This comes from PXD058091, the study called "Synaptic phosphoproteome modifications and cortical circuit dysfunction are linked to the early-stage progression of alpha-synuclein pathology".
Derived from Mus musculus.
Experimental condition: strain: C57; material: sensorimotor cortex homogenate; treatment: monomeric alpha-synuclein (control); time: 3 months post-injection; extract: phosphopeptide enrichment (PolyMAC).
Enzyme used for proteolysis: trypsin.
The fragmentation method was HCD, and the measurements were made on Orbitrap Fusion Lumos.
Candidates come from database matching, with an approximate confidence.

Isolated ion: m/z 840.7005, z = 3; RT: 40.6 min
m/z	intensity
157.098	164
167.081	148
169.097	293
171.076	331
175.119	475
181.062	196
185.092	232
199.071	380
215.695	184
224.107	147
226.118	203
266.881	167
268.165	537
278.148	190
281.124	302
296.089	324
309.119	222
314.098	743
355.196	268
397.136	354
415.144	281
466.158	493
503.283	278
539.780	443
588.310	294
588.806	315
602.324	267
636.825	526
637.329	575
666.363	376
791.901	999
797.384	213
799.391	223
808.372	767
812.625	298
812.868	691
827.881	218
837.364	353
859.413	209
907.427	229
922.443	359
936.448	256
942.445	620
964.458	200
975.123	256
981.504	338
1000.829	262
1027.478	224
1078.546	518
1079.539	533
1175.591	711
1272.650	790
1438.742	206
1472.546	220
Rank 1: (ac)-SS(ph)DTS(ph)PAVVTTPPPPSMPHKER
Probability: 0.35
Runners-up: (ac)-S(ph)SDTS(ph)PAVVTTPPPPSMPHKER (prob. 0.30); (ac)-S(ph)SDTSPAVVTT(ph)PPPPSMPHKER (prob. 0.05); none of these (prob. 0.30)
These differ only in where the modification sits.
Precursor neutral mass: 2519.080 Da
Assigned peaks, taking the likeliest candidate: y1+ at 175.119, b2-H3PO4+ at 199.071, internal PAV at 268.165, b3-H3PO4+ at 314.098, b4-H3PO4+ at 415.144, y9++ at 539.780, y10++ at 588.310, y10++ isotope at 588.806, y11++ at 636.825, y11++ isotope at 637.329, y5+ at 666.363, y8-NH3+ at 964.458, y8+ at 981.504, y9+ at 1078.546, y10+ at 1175.591, y11+ at 1272.650